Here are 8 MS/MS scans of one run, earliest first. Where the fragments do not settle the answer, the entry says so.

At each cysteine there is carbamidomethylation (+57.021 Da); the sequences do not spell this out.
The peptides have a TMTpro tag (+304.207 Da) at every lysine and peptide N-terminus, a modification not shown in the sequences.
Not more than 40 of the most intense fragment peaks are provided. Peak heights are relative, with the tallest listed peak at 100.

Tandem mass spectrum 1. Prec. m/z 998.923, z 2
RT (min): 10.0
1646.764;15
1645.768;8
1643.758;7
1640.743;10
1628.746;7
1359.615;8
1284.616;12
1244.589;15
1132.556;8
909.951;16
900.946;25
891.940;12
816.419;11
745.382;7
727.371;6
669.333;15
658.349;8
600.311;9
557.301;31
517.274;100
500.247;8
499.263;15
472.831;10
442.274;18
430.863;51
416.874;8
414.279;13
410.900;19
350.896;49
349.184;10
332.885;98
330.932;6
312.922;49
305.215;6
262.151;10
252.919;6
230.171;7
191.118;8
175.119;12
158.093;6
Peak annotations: 175.119 (y1) | 262.151 (y2) | 349.184 (y3) | 517.274 (y5) | 442.274 (b1) | 557.301 (b2) | 658.349 (b3) | 745.382 (b4) | 816.419 (b5) | 1132.556 (b8) | 158.093 (y1-17) | 499.263 (y5-18) | 500.247 (y5-17) | 600.311 (y6-98) | 727.371 (b4-18) | 414.279 (a1) | 305.215 (tag ion)
Leading candidate: HDTSASTQS[Phospho]T[Phospho]PASSR, probability 80%; HDTSAS[Phospho]TQST[Phospho]PASSR, probability 10%; HDTSAST[Phospho]QST[Phospho]PASSR, probability 5%
Source protein: Spectrin beta chain, non-erythrocytic 1 (Sptbn1, Q62261)
Species: Mus musculus
Neutral mass: 1995.831 Da

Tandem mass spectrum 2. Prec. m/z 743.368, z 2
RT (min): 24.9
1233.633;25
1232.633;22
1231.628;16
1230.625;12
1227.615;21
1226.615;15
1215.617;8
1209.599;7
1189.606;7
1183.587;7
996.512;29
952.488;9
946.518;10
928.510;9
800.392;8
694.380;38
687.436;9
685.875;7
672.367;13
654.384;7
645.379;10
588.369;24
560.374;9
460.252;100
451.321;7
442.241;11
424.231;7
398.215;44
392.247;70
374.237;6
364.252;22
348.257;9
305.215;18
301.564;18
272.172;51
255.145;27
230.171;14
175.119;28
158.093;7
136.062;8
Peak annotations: 175.119 (y1) | 272.172 (y2) | 392.247 (b1) | 588.369 (b3) | 687.436 (b4) | 946.518 (b7) | 158.093 (y1-17) | 255.145 (y2-17) | 442.241 (y4-98) | 800.392 (y8-98) | 996.512 (y10-98) | 928.510 (b7-18) | 364.252 (a1) | 560.374 (a3) | 694.380 (precursor-98^2) | 305.215 (tag ion)
Leading candidate: SPVVSGDTS[Phospho]PR, probability 70%; SPVVS[Phospho]GDTSPR, probability 25%
Source protein: Microtubule-associated protein tau (Mapt, P10637)
Species: Mus musculus
Neutral mass: 1484.721 Da

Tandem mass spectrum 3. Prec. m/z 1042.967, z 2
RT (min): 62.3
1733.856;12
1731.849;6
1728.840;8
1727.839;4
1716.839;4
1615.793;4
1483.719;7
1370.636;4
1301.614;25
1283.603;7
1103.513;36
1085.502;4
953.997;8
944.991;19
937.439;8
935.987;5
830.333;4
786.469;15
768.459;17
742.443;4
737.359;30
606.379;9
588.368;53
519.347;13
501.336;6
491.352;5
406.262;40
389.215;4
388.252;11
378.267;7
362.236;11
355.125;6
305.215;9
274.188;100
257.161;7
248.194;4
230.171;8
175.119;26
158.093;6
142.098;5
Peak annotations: 175.119 (y1) | 274.188 (y2) | 389.215 (y3) | 737.359 (y6) | 937.439 (y8) | 406.262 (b1) | 519.347 (b2) | 158.093 (y1-17) | 257.161 (y2-17) | 1103.513 (y10-98) | 1301.614 (y12-98) | 501.336 (b2-18) | 588.368 (b3-98) | 786.469 (b5-98) | 378.267 (a1) | 491.352 (a2) | 305.215 (tag ion)
Leading candidate: TLS[Phospho]PTPS[Phospho]AEGYQDVR, probability 80%; TLSPT[Phospho]PS[Phospho]AEGYQDVR, probability 15%
Source protein: Actin-binding LIM protein 1 (Ablim1, Q8K4G5)
Species: Mus musculus
Neutral mass: 2083.919 Da

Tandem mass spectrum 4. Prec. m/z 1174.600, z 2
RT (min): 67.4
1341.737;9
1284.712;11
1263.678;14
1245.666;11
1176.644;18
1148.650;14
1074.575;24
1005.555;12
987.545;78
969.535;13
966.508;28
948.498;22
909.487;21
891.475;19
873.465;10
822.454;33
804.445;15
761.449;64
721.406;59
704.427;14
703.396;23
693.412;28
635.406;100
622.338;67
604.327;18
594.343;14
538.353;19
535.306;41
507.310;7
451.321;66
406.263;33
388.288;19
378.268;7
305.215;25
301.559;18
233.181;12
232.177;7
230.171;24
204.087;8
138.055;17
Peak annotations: 451.321 (y1) | 538.353 (y2) | 635.406 (y3) | 406.263 (b1) | 535.306 (b2) | 622.338 (b3) | 721.406 (b4) | 822.454 (b5) | 909.487 (b6) | 966.508 (b7) | 1176.644 (b9) | 1263.678 (b10) | 704.427 (y4-98) | 761.449 (y5-98) | 987.545 (y7-98) | 1074.575 (y8-98) | 1284.712 (y10-98) | 1341.737 (y11-98) | 604.327 (b3-18) | 703.396 (b4-18) | 804.445 (b5-18) | 891.475 (b6-18) | 948.498 (b7-18) | 1245.666 (b10-18) | 378.268 (a1) | 507.310 (a2) | 594.343 (a3) | 693.412 (a4) | 1148.650 (a9) | 305.215 (tag ion)
Leading candidate: TESVTSGPLSPEGS[Phospho]PSK, probability 99%
Modifications: phosphorylation on S14
Source protein: Beta-adducin (Add2, Q9QYB8)
Species: Mus musculus
Neutral mass: 2347.185 Da

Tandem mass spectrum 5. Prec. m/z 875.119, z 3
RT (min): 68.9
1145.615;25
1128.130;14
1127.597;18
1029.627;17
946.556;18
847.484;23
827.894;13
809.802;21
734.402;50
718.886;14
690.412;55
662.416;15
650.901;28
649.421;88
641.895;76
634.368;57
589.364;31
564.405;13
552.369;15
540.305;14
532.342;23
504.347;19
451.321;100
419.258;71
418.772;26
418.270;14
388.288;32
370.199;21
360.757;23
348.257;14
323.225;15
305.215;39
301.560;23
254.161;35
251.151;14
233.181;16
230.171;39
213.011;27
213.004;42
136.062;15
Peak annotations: 451.321 (y1) | 552.369 (y2) | 649.421 (y3) | 1127.597 (y7) | 419.258 (b1) | 532.342 (b2) | 589.364 (b3) | 690.412 (b4) | 1029.627 (y7-98) | 641.895 (y9-98^2) | 1145.615 (b9-98) | 504.347 (a2) | 662.416 (a4) | 254.161 (PR internal) | 305.215 (tag ion)
Leading candidate: NLGTPTSST[Phospho]PRPSIT[Phospho]PTK, probability 55%; NLGTPTS[Phospho]STPRPSIT[Phospho]PTK, probability 20%; NLGTPT[Phospho]SSTPRPSIT[Phospho]PTK, probability 10%; NLGTPTSS[Phospho]TPRPSIT[Phospho]PTK, probability 5%
Neutral mass: 2622.335 Da

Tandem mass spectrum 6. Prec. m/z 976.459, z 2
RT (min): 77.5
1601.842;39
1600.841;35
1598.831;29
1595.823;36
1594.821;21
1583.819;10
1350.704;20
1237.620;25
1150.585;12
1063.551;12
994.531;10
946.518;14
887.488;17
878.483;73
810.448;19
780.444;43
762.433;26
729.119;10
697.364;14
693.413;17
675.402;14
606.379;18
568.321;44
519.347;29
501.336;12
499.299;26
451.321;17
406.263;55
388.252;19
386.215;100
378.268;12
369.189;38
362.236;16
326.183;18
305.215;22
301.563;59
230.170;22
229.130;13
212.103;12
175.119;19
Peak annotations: 175.119 (y1) | 386.215 (y4) | 499.299 (y5) | 406.263 (b1) | 519.347 (b2) | 606.379 (b3) | 693.413 (b4) | 780.444 (b5) | 369.189 (y4-17) | 568.321 (y6-98) | 697.364 (y7-98) | 810.448 (y8-98) | 501.336 (b2-18) | 675.402 (b4-18) | 762.433 (b5-18) | 946.518 (b7-98) | 378.268 (a1) | 212.103 (PGG internal) | 305.215 (tag ion)
Leading candidate: TISSSPS[Phospho]IES[Phospho]LPGGR, probability 60%; TISSS[Phospho]PSIES[Phospho]LPGGR, probability 40%
Source protein: TBC1 domain family member 5 (Tbc1d5, Q80XQ2)
Species: Mus musculus
Neutral mass: 1950.903 Da

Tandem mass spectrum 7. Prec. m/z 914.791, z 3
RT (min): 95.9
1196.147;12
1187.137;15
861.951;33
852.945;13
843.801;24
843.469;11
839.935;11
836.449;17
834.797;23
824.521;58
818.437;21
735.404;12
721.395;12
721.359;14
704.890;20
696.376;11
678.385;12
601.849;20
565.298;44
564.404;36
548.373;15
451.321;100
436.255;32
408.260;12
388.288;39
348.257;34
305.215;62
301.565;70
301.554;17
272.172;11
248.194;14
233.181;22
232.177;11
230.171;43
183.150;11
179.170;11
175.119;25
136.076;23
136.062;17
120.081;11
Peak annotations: 451.321 (y1) | 564.404 (y2) | 824.521 (y4) | 436.255 (b1) | 565.298 (b2) | 678.385 (b3) | 735.404 (b4) | 836.449 (b5) | 601.849 (b8^2) | 818.437 (b5-18) | 704.890 (b10-98^2) | 408.260 (a1) | 136.076 (imm Y) | 305.215 (tag ion)
Leading candidate: MELGTPLRHS[Phospho]GSTS[Phospho]PYLK, probability 70%; MELGTPLRHS[Phospho]GS[Phospho]TSPYLK, probability 10%; MELGTPLRHS[Phospho]GST[Phospho]SPYLK, probability 10%
Source protein: Serine/arginine repetitive matrix protein 2 (Srrm2, Q8BTI8)
Species: Mus musculus
Neutral mass: 2741.351 Da

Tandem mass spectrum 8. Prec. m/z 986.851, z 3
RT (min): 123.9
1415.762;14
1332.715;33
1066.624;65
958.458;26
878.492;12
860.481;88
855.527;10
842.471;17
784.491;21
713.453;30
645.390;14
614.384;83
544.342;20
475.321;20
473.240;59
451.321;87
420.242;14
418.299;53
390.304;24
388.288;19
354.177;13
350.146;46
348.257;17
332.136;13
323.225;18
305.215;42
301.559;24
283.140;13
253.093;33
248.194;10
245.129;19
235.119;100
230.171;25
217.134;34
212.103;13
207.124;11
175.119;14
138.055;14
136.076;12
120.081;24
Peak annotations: 451.321 (y1) | 614.384 (y2) | 713.453 (y3) | 784.491 (y4) | 855.527 (y5) | 1066.624 (y7) | 1415.762 (y10) | 418.299 (b1) | 475.321 (b2) | 958.458 (b6) | 544.342 (b3-98) | 645.390 (b4-98) | 860.481 (b6-98) | 1332.715 (b10-98) | 390.304 (a1) | 207.124 (PH-28 internal) | 212.103 (NP internal) | 217.134 (PF-28 internal) | 235.119 (PH internal) | 245.129 (PF internal) | 253.093 (HD internal) | 283.140 (PNA internal) | 350.146 (PHD internal) | 354.177 (PNAA internal) | 473.240 (PFLD internal) | 120.081 (imm F) | 136.076 (imm Y) | 305.215 (tag ion)
Leading candidate: IGS[Phospho]TTNPFLDIPHDPNAAVYK, probability 70%; IGST[Phospho]TNPFLDIPHDPNAAVYK, probability 15%; IGSTT[Phospho]NPFLDIPHDPNAAVYK, probability 10%
Source protein: PH and SEC7 domain-containing protein 3 (Psd3, Q2PFD7)
Species: Mus musculus
Neutral mass: 2957.531 Da

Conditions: Taxon: Mus musculus. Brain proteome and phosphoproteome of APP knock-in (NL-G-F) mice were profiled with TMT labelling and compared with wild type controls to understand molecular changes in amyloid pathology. Experimental condition: material: brain. The peptides result from digestion with trypsin. Mass spectrometer: Q Exactive HF. Fragmentation method: HCD.